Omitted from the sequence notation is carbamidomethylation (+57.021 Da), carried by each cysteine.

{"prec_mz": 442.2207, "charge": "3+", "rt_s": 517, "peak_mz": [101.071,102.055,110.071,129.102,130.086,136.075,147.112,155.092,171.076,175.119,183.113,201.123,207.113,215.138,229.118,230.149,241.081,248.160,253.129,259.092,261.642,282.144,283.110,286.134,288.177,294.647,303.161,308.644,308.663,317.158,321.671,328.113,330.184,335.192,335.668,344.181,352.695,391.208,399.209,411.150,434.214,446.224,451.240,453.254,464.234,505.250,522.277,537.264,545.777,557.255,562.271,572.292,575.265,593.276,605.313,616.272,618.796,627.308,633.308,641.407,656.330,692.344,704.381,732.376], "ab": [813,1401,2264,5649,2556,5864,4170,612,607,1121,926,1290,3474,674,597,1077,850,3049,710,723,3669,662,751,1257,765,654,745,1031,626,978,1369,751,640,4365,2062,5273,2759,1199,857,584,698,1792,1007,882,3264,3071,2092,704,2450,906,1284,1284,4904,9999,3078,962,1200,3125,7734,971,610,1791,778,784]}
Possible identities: {"AYRNQVEESTK": "99%"}
Modified residues: none
Molecular formula: C55H89N17O21
Monoisotopic mass: 1323.6419 Da
Precursor mass error: -1.2 ppm
Share of listed intensity explained: 70%
Bonds covered: 10 of 10
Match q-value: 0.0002
Taxon: Homo sapiens
Precursor neutral mass: 1323.640 Da
Residues whose order the peaks leave open: none
Peak assignments:
| m/z | ion |
|---|---|
| 147.112 | y1 |
| 248.160 | y2 |
| 335.192 | y3 |
| 464.234 | y4 |
| 593.276 | y5 |
| 692.344 | y6 |
| 545.777 | y9++ |
| 627.308 | y10++ |
| 391.208 | b3 |
| 505.250 | b4 |
| 253.129 | b4++ |
| 633.308 | b5 |
| 317.158 | b5++ |
| 732.376 | b6 |
| 129.102 | y1-H2O |
| 130.086 | y1-NH3 |
| 230.149 | y2-H2O |
| 446.224 | y4-H2O |
| 575.265 | y5-H2O |
| 537.264 | y9-NH3++ |
| 618.796 | y10-NH3++ |
| 308.644 | b5-NH3++ |
| 207.113 | a2 |
| 605.313 | a5 |
| 704.381 | a6 |
| 201.123 | internal VE-CO |
| 229.118 | internal VE |
| 241.081 | internal EE-H2O |
| 259.092 | internal EE |
| 399.209 | internal RNQ |
| 434.214 | internal YRN |
| 562.271 | internal YRNQ |
| 101.071 | imm(Q) |
| 102.055 | imm(E) |
| 136.075 | imm(Y) |

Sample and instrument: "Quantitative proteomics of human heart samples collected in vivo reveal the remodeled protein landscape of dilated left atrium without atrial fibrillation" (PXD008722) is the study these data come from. The specimen is from Homo sapiens. Recorded for this sample: material: right atrium biopsy; clinical group: mitral valve regurgitation; fraction: 11. Peptides were generated by digestion with trypsin. Instrument and fragmentation method: Q Exactive, HCD.